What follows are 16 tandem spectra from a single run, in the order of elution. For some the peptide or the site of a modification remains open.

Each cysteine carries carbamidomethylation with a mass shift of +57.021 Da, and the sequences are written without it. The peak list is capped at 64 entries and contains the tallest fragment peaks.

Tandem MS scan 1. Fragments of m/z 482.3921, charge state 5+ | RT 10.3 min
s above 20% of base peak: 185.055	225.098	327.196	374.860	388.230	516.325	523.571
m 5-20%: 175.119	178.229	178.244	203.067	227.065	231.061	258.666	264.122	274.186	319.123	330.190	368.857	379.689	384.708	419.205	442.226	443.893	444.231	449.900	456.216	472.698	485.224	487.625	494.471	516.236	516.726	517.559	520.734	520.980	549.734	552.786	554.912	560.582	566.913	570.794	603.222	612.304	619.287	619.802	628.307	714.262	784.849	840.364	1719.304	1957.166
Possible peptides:
- DDSHSAEDS[+79.9663]EDEKDDHKNVR (high)
- DDSHS[+79.9663]AEDSEDEKDDHKNVR (very low)
- DDS[+79.9663]HSAEDSEDEKDDHKNVR (very low)
The fragments leave the site open.
Error: +1.8 ppm | Bond coverage: 10 of 19 | Source protein: Nuclear ubiquitous casein and cyclin-dependent kinase substrate 1 (Nucks1, Q80XU3) | Organism: Mus musculus
Peak identities, taking the likeliest candidate:
175.119: y1
274.186: y2
388.230: y3
516.325: y4
258.666: y4 2+
327.196: y5 2+
384.708: y6 2+
442.226: y7 2+
570.794: y9 2+
628.307: y10 2+
419.205: y10 3+
231.061: b2
784.849: y13-H3PO4 2+
714.262: b13-H3PO4 2+
203.067: a2
225.098: internal-SH

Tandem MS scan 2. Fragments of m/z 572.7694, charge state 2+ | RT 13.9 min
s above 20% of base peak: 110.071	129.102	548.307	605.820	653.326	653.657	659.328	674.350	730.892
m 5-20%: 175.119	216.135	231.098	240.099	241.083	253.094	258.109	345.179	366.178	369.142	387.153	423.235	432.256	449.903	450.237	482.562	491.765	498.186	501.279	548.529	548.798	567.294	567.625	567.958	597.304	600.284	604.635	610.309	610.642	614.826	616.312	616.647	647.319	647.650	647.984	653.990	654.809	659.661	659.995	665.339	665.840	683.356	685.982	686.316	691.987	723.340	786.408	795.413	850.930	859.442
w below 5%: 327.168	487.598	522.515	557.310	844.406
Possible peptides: none found

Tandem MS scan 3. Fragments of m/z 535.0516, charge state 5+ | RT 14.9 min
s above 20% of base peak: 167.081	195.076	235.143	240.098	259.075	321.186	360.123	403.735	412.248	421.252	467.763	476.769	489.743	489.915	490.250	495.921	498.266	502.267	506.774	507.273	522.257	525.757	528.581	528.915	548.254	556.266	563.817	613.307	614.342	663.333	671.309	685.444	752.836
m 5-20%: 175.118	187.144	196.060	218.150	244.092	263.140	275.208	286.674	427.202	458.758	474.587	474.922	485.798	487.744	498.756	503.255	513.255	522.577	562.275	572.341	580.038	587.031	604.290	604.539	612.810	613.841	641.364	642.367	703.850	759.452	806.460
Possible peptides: unknown

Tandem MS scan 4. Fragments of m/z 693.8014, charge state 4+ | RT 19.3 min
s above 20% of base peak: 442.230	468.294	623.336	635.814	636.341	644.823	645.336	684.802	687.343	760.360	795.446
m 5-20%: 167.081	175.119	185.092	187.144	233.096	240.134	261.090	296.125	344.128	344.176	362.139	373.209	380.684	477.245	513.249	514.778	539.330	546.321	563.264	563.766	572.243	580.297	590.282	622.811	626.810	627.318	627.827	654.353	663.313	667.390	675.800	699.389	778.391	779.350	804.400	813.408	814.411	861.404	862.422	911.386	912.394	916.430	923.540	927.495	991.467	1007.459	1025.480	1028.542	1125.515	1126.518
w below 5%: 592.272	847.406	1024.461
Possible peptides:
- AKPAAQSEEETATS[+79.9663]PAAS[+79.9663]PTPQSAER (very low)
- AKPAAQSEEETAT[+79.9663]SPAAS[+79.9663]PTPQSAER (very low)
- AKPAAQSEEET[+79.9663]ATSPAAS[+79.9663]PTPQSAER (very low)
The fragments leave the site open.
Peak identities, taking the likeliest candidate:
175.119: y1
590.282: y5
687.343: y6
344.176: y6 2+
654.353: b7
513.249: y10-H3PO4 2+
636.341: b7-H2O
1024.461: b10-NH3
1125.515: b11-NH3
563.264: b11-NH3 2+

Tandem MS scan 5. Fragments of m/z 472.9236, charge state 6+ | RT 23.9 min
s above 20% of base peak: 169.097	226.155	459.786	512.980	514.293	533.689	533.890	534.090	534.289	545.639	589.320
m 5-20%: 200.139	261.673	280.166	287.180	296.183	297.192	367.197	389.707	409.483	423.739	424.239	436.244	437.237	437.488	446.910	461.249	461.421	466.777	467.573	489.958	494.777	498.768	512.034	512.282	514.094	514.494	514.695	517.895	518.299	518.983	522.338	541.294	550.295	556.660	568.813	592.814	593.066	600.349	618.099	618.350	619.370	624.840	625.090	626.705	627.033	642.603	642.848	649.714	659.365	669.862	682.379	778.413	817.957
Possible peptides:
- APPAKPKS[+79.9663]PLMPAKPRS[+79.9663]PPRPAKPR (high)
Error: +2.4 ppm | Bond coverage: 6 of 24 | Source protein: Myelin-associated oligodendrocyte basic protein (Mobp, Q9D2P8) | Organism: Mus musculus
Peak identities:
459.786: y8 2+
669.862: y11 2+
446.910: y11 3+
817.957: y14 2+
545.639: y14 3+
589.320: y15 3+
659.365: y17 3+
169.097: b2
534.289: b10 2+
297.192: internal-PAK
522.338: internal-PAKPK

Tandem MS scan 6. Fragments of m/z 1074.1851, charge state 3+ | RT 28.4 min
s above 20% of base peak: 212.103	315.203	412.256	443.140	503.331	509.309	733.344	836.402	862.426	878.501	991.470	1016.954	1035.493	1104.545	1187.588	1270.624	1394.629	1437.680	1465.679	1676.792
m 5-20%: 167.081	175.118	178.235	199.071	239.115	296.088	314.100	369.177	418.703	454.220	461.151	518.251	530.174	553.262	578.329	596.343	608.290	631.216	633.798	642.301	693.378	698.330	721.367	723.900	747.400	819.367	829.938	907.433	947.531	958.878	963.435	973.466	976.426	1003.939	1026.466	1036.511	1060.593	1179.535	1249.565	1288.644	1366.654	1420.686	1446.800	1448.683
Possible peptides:
- REHANIDAQSGSQAPNPSTTIS[+79.9663]PGKSPPPAK (high)
- REHANIDAQSGSQAPNPS[+79.9663]TTISPGKSPPPAK (very low)
The fragments leave the site open.
Error: +0.8 ppm | Bond coverage: 15 of 30 | Source protein: NAD-dependent protein deacetylase sirtuin-2 (Sirt2, Q8VDQ8) | Organism: Mus musculus
Peak identities, taking the likeliest candidate:
315.203: y3
412.256: y4
509.309: y5
596.343: y6
878.501: y9
608.290: b5
721.367: b6
836.402: b7
418.703: b7 2+
907.433: b8
454.220: b8 2+
1035.493: b9
518.251: b9 2+
1179.535: b11
633.798: b12 2+
1394.629: b13
1465.679: b14
733.344: b14 2+
1676.792: b16
578.329: y6-H2O
947.531: y10-H3PO4
1446.800: y15-H3PO4
723.900: y15-H3PO4 2+
239.115: b4-NH3 2+
819.367: b7-NH3
553.262: b10-NH3 2+
1249.565: b12-NH3
693.378: a6
1366.654: a13
1437.680: a14
212.103: internal-PN

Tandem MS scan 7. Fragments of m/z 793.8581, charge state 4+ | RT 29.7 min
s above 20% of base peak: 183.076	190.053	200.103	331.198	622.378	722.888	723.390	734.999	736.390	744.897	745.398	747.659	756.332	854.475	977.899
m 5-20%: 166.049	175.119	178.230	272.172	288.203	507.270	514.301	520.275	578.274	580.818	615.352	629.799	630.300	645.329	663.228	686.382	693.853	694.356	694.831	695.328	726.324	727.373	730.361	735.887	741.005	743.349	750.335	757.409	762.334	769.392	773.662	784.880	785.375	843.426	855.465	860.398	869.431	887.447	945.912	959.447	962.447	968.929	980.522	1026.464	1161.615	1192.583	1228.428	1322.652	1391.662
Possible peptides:
- AQPSDNAPEKGNKS[+79.9663]PSPPPDGS[+79.9663]PAATPEIR (low)
- AQPSDNAPEKGNKSPS[+79.9663]PPPDGS[+79.9663]PAATPEIR (low)
- AQPS[+79.9663]DNAPEKGNKSPSPPPDGS[+79.9663]PAATPEIR (very low)
The fragments leave the site open.
Source protein: Myc box-dependent-interacting protein 1 (Bin1, O08539) | Organism: Mus musculus
Peak identities, taking the likeliest candidate:
175.119: y1
288.203: y2
514.301: y4
615.352: y5
686.382: y6
757.409: y7
854.475: y8
200.103: b2
773.662: b22 3+
980.522: y10-H3PO4
1192.583: y12-H3PO4
645.329: y13-H3PO4 2+
693.853: y14-H3PO4 2+
183.076: b2-NH3
694.356: y14-H3PO4 2+ iso1

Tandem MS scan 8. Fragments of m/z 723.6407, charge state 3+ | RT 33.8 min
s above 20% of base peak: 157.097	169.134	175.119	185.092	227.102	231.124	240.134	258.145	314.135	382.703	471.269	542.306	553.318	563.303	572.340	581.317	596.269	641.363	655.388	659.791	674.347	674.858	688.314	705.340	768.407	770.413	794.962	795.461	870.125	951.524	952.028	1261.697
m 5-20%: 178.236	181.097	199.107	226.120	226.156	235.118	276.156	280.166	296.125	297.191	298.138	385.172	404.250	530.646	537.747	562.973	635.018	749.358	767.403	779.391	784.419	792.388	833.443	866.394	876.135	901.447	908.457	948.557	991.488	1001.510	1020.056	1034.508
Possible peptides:
- RHSSLPT[+79.9663]ES[+79.9663]DEDIAPAQR (moderate)
Peak identities:
175.119: y1
471.269: y4
542.306: y5
655.388: y6
770.413: y7
581.317: b5
276.156: b2-H2O
563.303: b5-H2O
553.318: a5
240.134: internal-APA

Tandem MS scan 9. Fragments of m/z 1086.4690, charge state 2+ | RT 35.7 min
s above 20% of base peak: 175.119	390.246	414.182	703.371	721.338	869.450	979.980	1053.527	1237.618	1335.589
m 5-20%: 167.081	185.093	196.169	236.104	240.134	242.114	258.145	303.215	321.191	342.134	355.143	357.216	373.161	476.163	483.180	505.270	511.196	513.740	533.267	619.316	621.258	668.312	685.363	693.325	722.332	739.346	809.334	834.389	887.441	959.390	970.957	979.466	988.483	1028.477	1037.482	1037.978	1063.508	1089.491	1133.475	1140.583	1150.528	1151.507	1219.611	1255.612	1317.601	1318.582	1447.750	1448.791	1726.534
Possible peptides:
- MGPSSS[+79.9663]PIPSPSPS[+79.9663]PTDSKR (low)
- MGPS[+79.9663]SSPIPSPSPS[+79.9663]PTDSKR (very low)
- MGPSS[+79.9663]SPIPSPSPS[+79.9663]PTDSKR (very low)
The fragments leave the site open.
Source protein: Protein kinase C gamma type (Prkcg, P63318) | Organism: Mus musculus
Peak identities, taking the likeliest candidate:
175.119: y1
303.215: y2
390.246: y3
505.270: y4
703.371: y6
1151.507: y10
1335.589: y12
668.312: y12 2+
373.161: b4
685.363: y6-H2O
869.450: y8-H3PO4
1053.527: y10-H3PO4
1140.583: y11-H3PO4
1237.618: y12-H3PO4
1317.601: y12-H2O
1318.582: y12-NH3
619.316: y12-H3PO4 2+
1447.750: y14-H3PO4
355.143: b4-H2O
739.346: b8-H3PO4
1037.482: p-H3PO4 2+
167.081: internal-PS-H2O
185.093: internal-PS
242.114: internal-GPS
1037.978: p-H3PO4 2+ iso1

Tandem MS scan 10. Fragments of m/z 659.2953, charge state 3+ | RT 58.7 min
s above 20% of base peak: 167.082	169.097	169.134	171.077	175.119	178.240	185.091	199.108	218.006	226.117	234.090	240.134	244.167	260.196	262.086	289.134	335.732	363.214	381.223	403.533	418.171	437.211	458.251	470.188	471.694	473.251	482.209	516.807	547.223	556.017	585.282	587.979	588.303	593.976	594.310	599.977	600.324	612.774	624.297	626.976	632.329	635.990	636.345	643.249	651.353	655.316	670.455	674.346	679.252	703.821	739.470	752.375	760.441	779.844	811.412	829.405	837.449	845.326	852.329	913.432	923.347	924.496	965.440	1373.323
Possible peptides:
- CTCKEPS[+79.9663]PVS[+79.9663]PITVLK (high)
Error: +2.2 ppm | Bond coverage: 5 of 15 | Source protein: Neuronal acetylcholine receptor subunit alpha-4 (Chrna4, O70174) | Organism: Mus musculus
Peak identities:
260.196: y2
670.455: y6
335.732: y6 2+
837.449: y7
262.086: b2
679.252: b5
739.470: y7-H3PO4
600.324: y11-H3PO4 2+
845.326: b7-H3PO4
471.694: b8-H3PO4 2+
234.090: a2

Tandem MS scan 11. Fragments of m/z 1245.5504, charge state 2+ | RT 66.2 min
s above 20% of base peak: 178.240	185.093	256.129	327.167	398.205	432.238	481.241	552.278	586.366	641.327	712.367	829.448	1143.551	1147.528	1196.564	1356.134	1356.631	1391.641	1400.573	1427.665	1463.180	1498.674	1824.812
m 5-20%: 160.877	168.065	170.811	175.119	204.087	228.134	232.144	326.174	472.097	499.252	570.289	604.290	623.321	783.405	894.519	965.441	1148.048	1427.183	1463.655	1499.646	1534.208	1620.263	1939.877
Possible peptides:
- [+42.0106]-AAAATAAAPQQLS[+79.9663]DEELFS[+79.9663]QLR (low)
- [+42.0106]-AAATAAAAPQQLS[+79.9663]DEELFS[+79.9663]QLR (very low)
The order of two neighbouring residues is in doubt.
Peak identities, taking the likeliest candidate:
175.119: y1
185.093: b2
256.129: b3
327.167: b4
499.252: b6
570.289: b7
641.327: b8
481.241: b6-H2O
552.278: b7-H2O
623.321: b8-H2O
228.134: a3
1196.564: p-H3PO4 2+

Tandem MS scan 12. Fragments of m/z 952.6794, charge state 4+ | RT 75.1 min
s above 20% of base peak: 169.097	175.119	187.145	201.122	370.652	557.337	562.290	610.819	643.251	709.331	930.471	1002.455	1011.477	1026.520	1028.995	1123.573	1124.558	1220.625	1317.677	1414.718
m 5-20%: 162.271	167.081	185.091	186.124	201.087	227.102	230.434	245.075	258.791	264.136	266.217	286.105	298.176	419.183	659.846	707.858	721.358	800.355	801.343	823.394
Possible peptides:
- TLGSQSFNTSDSTMLT[+79.9663]PPSS[+79.9663]PPPPPPPNEEPATLR (very low)
- TLGS[+79.9663]QSFNTSDSTMLTPPSS[+79.9663]PPPPPPPNEEPATLR (very low)
- TLGSQSFNTS[+79.9663]DSTMLTPPSS[+79.9663]PPPPPPPNEEPATLR (very low)
- TLGSQSFNTSDS[+79.9663]TMLTPPSS[+79.9663]PPPPPPPNEEPATLR (very low)
The fragments leave the site open.
Peak identities, taking the likeliest candidate:
175.119: y1
557.337: y5
1026.520: y9
1123.573: y10
562.290: y10 2+
1220.625: y11
610.819: y11 2+
1317.677: y12
1414.718: y13
707.858: y13 2+
1028.995: y19 2+
721.358: b7
186.124: y3-H2O 2+
187.145: a2
167.081: internal-PS-H2O
169.097: internal-PA
185.091: internal-PS
227.102: internal-EP
643.251: internal-PPSS[+79.9663]PP

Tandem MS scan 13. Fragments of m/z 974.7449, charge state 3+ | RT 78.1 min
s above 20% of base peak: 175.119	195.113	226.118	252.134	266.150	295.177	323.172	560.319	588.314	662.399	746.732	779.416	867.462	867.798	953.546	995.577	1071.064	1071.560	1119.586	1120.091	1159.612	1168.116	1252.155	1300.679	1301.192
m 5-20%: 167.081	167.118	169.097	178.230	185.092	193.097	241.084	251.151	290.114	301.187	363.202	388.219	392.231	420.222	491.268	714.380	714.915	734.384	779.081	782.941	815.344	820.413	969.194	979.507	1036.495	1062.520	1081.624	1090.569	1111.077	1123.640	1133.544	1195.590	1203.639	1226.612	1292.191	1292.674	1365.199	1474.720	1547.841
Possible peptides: not identified

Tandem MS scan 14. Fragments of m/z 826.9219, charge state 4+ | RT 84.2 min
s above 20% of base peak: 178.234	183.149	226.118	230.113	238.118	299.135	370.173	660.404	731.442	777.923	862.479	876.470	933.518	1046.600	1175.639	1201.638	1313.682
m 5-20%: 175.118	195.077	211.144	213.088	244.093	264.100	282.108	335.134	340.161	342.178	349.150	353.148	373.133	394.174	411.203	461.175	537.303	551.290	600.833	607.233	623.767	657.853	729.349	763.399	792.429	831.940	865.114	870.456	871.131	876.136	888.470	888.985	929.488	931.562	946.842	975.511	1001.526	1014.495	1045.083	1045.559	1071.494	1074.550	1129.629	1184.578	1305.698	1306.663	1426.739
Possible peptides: unidentified

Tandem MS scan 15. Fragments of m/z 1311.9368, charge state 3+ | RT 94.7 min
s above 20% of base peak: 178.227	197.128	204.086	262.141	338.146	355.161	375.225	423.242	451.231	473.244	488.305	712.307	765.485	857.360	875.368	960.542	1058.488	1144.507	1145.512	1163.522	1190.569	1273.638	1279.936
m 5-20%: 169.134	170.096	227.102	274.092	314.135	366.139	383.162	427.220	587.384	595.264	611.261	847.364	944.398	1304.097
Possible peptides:
- AEHICTYSLS[+79.9663]PSELPVASVEKDSPES[+79.9663]PFEVIIDK (low)
- AEHICTYSLS[+79.9663]PSELPVASVEKDS[+79.9663]PESPFEVIIDK (very low)
- AEHICTYSLSPSELPVASVEKDS[+79.9663]PES[+79.9663]PFEVIIDK (very low)
- AEHICTYS[+79.9663]LSPSELPVASVEKDSPES[+79.9663]PFEVIIDK (very low)
The fragments leave the site open.
Peak identities, taking the likeliest candidate:
262.141: y2
375.225: y3
488.305: y4
587.384: y5
960.542: y8
338.146: b3
451.231: b4
611.261: b5
712.307: b6
875.368: b7
423.242: y7-H2O 2+
857.360: b7-H2O
944.398: b8-H2O
1144.507: b10-H3PO4
169.134: internal-PV-CO
197.128: internal-PV
227.102: internal-PE
314.135: internal-PSE
427.220: internal-PSEL
1145.512: b10-H3PO4 iso1

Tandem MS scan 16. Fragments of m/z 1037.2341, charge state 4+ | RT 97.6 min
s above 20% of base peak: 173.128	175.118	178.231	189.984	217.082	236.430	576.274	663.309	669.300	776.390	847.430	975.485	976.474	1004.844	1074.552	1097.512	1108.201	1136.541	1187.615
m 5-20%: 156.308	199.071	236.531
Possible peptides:
- AASEQQADASGGDS[+79.9663]PKDESKPPYSYAQLIVQAISSAQDR (very low)
- AASEQQADASGGDSPKDES[+79.9663]KPPYSYAQLIVQAISSAQDR (very low)
- AASEQQADAS[+79.9663]GGDSPKDESKPPYSYAQLIVQAISSAQDR (very low)
- AASEQQADASGGDSPKDESKPPYS[+79.9663]YAQLIVQAISSAQDR (very low)
The fragments leave the site open.
Peak identities, taking the likeliest candidate:
175.118: y1
576.274: y5
663.309: y6
776.390: y7
847.430: y8
975.485: y9
1074.552: y10
199.071: internal-SE-H2O
217.082: internal-SE

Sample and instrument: Sample origin: Mus musculus. Sample conditions: strain: C57; material: sensorimotor cortex homogenate; treatment: monomeric alpha-synuclein (control); time: 3 months post-injection; extract: phosphopeptide enrichment (PolyMAC). Protease used: trypsin. Mass spectrometer: Orbitrap Fusion Lumos. Fragmentation method: HCD.